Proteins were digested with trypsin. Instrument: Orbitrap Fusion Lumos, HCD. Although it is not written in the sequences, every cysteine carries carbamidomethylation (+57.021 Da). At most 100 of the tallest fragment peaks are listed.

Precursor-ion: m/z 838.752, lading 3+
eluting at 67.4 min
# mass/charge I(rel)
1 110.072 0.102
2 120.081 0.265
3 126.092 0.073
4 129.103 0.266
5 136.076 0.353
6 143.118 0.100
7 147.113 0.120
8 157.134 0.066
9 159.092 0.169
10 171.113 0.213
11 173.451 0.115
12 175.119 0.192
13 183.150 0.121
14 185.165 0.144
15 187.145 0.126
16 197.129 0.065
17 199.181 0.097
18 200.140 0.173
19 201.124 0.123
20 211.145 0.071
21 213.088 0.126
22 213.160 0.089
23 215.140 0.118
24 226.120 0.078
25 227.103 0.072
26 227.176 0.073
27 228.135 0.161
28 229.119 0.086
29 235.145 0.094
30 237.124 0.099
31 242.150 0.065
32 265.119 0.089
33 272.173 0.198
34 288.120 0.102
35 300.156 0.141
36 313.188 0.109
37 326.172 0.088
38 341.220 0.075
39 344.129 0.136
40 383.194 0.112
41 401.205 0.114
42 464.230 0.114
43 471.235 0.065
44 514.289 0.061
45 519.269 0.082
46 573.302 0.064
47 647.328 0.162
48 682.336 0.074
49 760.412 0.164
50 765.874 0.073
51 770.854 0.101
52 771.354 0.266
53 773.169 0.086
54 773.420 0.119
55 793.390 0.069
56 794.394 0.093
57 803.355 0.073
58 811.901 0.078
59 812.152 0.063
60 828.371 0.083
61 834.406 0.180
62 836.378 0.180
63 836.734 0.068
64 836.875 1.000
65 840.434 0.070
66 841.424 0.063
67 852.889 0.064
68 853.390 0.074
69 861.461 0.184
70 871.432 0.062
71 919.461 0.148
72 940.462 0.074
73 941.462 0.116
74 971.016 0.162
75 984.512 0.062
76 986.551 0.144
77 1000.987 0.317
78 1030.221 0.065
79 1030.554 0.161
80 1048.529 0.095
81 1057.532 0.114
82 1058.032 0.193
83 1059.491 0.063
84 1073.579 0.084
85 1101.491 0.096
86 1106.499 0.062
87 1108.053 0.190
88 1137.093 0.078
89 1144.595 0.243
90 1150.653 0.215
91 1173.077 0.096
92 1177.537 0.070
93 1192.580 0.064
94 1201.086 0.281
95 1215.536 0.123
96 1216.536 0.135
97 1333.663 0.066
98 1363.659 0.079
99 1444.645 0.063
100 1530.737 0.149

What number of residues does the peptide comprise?
Its length is 22 residues.

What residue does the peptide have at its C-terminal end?
Arginine, symbol R.

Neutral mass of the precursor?
Taking the proton mass 1.00728 off the m/z and then multiplying by 3 gives 2513.234 Da.

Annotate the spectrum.
immonium H at 110.07, immonium Y at 136.08, a2+ at 143.12, immonium W at 159.09, b2+ at 171.11, y1+ at 175.12, internal GET at 288.12, b3+ at 300.16, b4-H2O+ at 383.19, b4+ at 401.21, internal YAVH at 471.24, b5+ at 514.29, y4+ at 519.27, y5+ at 647.33, y6+ at 760.41, y13++ at 765.87, y14++ at 834.41, y7+ at 861.46, y16++ at 919.46, b9+ at 984.51, y17++ at 1000.99, y18-H2O++ at 1048.53, y18++ at 1057.53, y18++ isotope at 1058.03, y19++ at 1108.05, y9+ at 1144.60, y21-NH3++ at 1192.58, y21++ at 1201.09, y13+ at 1530.74

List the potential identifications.
IGETLYAVHPSSDPWTIQTGWR (prob. 99%)

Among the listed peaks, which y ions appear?
y1, y4, y5, y6, y7, y9, y13, y14, y16, y17, y18, y19 and y21.

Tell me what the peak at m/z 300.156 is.
The identity of the m/z 300.156 peak is b3+: the first 3 residues (IGE), charge 1+.

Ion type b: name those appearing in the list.
b2, b3, b4, b5 and b9.